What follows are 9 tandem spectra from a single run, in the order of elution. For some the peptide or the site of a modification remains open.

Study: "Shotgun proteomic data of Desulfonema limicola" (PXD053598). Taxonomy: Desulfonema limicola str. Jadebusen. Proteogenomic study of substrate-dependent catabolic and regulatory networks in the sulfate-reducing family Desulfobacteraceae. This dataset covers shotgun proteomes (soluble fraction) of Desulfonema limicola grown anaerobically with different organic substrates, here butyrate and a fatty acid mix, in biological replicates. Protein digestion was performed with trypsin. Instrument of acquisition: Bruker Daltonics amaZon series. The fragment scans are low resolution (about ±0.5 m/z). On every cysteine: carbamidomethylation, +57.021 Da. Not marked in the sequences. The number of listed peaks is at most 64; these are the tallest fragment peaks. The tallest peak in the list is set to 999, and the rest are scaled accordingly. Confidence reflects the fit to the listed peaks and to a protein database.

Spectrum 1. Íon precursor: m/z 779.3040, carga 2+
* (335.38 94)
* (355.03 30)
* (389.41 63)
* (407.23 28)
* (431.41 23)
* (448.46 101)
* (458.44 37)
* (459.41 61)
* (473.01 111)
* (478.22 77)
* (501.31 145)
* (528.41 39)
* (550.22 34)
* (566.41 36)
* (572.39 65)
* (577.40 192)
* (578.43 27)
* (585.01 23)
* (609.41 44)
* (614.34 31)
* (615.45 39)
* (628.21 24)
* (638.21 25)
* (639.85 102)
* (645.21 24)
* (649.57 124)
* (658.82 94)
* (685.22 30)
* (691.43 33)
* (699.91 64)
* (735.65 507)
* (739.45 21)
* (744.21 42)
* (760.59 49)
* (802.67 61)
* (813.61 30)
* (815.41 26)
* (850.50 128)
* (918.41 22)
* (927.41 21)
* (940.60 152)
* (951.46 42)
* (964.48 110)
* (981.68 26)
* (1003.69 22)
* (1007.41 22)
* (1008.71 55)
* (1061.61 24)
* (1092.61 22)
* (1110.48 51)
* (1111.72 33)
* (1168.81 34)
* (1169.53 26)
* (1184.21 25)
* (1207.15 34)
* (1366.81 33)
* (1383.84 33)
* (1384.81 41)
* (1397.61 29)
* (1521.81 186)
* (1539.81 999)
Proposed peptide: CTQCGTCIELCR (98%)
Monoisotopic mass: 1556.6204 Da
Error: -17.3 ppm
Intensity explained: 25%
Backbone bonds with an ion: 9 of 11
Measured neutral mass: 1556.593 Da
Residues whose order the peaks leave open: T2-Q3, C7-I8
Assigned peaks: [(577.40, "y4"), (850.50, "y6"), (964.48, "b8-NH3"), (639.85, "y10-H2O 2+"), (448.46, "y3"), (335.38, "y2"), (1008.71, "y8"), (1110.48, "b9"), (951.46, "y7"), (1168.81, "y9"), (550.22, "b4"), (691.43, "b6-NH3"), (1383.84, "b11"), (1397.61, "y11"), (578.43, "y4 iso1"), (981.68, "b8"), (585.01, "y9 2+"), (431.41, "y3-NH3"), (1092.61, "b9-H2O")]

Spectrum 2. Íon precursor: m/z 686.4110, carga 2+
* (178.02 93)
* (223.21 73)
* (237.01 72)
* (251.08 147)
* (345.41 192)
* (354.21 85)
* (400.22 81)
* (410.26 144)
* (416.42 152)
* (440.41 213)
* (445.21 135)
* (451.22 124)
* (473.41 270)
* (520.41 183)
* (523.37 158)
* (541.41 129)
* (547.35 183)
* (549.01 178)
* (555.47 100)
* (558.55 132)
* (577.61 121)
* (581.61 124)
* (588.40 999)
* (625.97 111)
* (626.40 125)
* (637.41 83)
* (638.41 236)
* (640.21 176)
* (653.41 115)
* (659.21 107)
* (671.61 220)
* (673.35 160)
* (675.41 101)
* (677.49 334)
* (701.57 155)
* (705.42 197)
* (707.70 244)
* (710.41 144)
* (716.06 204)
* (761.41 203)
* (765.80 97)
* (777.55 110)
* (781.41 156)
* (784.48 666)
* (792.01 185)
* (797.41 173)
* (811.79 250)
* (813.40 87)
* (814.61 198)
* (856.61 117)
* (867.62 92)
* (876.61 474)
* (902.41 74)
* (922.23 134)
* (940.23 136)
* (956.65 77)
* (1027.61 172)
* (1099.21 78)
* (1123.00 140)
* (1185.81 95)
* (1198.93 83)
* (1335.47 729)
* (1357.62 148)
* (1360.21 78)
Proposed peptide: no reliable match
Measured neutral mass: 1370.807 Da

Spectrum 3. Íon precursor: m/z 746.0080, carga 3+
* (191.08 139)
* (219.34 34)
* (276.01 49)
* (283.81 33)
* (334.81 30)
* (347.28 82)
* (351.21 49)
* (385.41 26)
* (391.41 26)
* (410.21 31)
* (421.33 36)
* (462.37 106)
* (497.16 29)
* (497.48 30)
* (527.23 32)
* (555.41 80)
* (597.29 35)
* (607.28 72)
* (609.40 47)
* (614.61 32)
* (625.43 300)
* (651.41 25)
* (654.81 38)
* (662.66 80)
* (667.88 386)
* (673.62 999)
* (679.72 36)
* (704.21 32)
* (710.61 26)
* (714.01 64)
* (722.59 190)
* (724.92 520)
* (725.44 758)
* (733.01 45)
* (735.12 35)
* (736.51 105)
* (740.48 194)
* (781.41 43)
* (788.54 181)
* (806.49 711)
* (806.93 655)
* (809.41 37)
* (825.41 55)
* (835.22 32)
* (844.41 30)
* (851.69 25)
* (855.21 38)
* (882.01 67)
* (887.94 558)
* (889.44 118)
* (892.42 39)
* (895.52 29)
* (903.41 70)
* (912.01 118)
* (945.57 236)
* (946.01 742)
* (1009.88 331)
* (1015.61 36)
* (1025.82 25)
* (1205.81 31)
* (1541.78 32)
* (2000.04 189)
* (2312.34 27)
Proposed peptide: AFQDYYPEILSHCYGCGR (90%)
Monoisotopic mass: 2234.9514 Da
Error: +22.7 ppm
Intensity explained: 54%
Backbone bonds with an ion: 7 of 17
Measured neutral mass: 2235.002 Da
Residues whose order the peaks leave open: P7-H12, C13-R18
Assigned peaks: [(673.62, "y16 3+"), (806.49, "y13 2+"), (887.94, "y14 2+"), (724.92, "y12 2+"), (1009.88, "y16 2+"), (625.43, "b5"), (945.57, "y15 2+"), (740.48, "precursor-H2O 3+"), (722.59, "y17 3+"), (2000.04, "y16-H2O"), (788.54, "b6"), (191.08, "a2"), (462.37, "b4"), (347.28, "b3"), (555.41, "y9 2+ or b9-H2O 2+"), (607.28, "b5-H2O"), (733.01, "b12 2+"), (892.42, "y7-NH3"), (219.34, "b2")]

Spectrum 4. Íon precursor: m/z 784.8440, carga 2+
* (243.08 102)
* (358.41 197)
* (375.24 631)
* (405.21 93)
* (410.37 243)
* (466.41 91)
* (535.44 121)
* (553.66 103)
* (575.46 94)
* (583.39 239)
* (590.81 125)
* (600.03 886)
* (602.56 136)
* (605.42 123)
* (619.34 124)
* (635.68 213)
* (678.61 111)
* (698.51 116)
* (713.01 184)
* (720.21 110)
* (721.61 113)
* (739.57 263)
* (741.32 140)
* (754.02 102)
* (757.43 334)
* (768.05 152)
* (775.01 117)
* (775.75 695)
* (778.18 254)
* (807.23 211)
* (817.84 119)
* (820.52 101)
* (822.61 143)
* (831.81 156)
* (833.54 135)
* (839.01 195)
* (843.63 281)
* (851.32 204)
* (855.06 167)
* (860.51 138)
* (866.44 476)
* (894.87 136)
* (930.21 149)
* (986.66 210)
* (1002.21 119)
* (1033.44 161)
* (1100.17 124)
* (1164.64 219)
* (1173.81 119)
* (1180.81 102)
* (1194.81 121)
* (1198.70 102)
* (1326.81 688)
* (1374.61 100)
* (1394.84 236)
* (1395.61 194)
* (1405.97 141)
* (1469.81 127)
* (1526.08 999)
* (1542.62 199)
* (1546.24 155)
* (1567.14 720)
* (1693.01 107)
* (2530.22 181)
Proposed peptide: (-17.03)-QMQPDPWQTVAER (35%); or none of these (65%)
Measured neutral mass: 1567.673 Da
Assigned peaks: [(600.03, "y10 2+"), (775.75, "precursor-H2O 2+"), (1326.81, "y11"), (375.24, "y3"), (866.44, "b7"), (583.39, "b5"), (1394.84, "b12"), (986.66, "y8"), (1194.81, "b10"), (243.08, "b2"), (1180.81, "y10-H2O"), (1198.70, "y10"), (575.46, "y5")]

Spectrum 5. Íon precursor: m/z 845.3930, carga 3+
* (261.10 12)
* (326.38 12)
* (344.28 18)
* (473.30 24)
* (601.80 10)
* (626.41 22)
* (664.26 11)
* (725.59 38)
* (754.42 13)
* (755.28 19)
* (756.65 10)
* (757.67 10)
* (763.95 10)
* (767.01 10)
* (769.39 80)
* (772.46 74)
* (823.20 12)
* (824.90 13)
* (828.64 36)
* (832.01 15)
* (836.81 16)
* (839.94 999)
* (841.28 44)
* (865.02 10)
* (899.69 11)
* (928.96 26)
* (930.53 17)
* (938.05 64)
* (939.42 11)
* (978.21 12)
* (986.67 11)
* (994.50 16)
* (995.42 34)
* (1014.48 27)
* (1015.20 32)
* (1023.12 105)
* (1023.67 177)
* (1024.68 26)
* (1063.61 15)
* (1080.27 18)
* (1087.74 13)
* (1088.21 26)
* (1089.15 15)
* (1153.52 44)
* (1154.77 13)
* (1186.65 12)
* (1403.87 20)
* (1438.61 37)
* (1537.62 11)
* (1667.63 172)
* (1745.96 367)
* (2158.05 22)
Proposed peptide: QTMEGNQPDMASLSQELQHYVK (90%)
Monoisotopic mass: 2533.1577 Da
Error: -0.2 ppm
Intensity explained: 24%
Backbone bonds with an ion: 5 of 21
Measured neutral mass: 2533.157 Da
Residues whose order the peaks leave open: Q1-T2, G5-Q7, P8-Q18, H19-K22
Assigned peaks: [(1745.96, "y15"), (1023.12, "y18 2+"), (772.46, "b7-NH3"), (1153.52, "y20 2+"), (725.59, "y19 3+"), (995.42, "b18 2+"), (473.30, "b4-NH3")]

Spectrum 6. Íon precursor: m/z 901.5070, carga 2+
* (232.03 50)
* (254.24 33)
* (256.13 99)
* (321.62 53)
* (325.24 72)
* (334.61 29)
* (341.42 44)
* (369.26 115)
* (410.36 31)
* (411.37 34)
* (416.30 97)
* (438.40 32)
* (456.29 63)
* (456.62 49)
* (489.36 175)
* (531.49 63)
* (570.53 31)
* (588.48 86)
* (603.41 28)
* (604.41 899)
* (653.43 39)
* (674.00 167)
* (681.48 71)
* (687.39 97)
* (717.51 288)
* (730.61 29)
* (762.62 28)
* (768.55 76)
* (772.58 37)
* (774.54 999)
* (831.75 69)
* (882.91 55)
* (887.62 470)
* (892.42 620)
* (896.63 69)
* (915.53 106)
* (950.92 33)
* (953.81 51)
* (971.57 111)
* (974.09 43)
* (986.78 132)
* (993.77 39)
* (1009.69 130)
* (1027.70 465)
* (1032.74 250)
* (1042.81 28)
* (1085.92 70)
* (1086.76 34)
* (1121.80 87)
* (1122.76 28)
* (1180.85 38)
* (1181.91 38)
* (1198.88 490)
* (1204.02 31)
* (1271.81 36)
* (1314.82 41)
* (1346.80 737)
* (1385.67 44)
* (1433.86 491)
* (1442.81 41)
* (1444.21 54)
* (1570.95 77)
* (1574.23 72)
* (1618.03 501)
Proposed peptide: none found
Measured neutral mass: 1800.999 Da

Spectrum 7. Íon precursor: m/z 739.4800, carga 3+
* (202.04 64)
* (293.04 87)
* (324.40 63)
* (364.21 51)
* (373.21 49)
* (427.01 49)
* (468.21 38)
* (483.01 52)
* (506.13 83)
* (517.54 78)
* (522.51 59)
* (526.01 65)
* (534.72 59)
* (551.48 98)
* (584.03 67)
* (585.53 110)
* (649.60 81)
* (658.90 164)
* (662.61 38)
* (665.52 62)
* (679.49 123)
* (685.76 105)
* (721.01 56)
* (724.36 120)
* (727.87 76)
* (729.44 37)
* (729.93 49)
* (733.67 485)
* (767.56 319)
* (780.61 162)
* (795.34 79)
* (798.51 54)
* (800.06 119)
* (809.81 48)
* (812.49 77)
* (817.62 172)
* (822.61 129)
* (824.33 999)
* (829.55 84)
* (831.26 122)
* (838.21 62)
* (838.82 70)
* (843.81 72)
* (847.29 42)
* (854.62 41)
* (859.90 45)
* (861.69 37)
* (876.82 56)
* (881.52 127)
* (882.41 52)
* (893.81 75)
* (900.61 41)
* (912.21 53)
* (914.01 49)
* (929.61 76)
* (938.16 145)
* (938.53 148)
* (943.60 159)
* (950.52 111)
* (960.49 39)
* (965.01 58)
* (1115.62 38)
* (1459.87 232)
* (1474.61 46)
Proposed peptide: none found
Measured neutral mass: 2215.418 Da

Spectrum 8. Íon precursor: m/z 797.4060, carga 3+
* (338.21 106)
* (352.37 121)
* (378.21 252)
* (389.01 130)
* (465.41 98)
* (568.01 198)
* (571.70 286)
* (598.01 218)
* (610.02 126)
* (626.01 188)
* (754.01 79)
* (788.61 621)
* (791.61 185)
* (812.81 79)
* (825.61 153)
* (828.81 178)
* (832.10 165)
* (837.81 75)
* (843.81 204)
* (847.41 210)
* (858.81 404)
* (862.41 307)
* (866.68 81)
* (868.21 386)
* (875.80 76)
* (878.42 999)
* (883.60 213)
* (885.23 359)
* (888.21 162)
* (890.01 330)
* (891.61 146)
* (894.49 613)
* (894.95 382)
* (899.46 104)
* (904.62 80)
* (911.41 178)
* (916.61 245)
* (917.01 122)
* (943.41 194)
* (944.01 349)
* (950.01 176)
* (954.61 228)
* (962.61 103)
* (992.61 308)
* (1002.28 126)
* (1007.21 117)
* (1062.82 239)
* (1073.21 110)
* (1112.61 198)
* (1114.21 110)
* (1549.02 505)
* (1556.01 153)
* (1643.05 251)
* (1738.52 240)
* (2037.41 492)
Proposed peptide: unidentified
Measured neutral mass: 2389.196 Da

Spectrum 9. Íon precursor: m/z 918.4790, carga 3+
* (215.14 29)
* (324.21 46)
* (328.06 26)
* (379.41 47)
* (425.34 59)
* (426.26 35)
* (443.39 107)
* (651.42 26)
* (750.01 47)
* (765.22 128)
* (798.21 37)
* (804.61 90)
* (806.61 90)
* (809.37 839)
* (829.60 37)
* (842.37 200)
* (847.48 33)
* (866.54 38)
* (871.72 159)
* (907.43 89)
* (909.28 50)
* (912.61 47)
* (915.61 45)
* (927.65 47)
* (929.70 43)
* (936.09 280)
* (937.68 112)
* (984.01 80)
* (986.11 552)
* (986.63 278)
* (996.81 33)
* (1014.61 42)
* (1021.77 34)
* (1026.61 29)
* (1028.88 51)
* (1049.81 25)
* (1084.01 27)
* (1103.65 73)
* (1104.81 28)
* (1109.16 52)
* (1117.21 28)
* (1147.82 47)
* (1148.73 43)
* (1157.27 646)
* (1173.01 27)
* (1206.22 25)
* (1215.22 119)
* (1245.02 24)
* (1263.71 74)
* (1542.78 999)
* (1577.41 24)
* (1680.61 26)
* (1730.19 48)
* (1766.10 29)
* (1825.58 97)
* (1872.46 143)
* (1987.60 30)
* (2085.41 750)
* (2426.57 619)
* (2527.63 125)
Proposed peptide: EVVDPEDVEMLQDLIVAAVNDALKK (90%)
Monoisotopic mass: 2752.4205 Da
Error: -1.9 ppm
Intensity explained: 27%
Backbone bonds with an ion: 8 of 24
Measured neutral mass: 2752.415 Da
Residues whose order the peaks leave open: E1-V3, P5-E6, D7-V8, M10-I15, V19-K25
Assigned peaks: [(2085.41, "y19"), (2426.57, "y22"), (936.09, "y17 2+"), (871.72, "y16 2+"), (443.39, "b4"), (984.01, "b18 2+"), (425.34, "b4-H2O"), (1028.88, "y10"), (929.70, "y9"), (651.42, "b6-H2O")]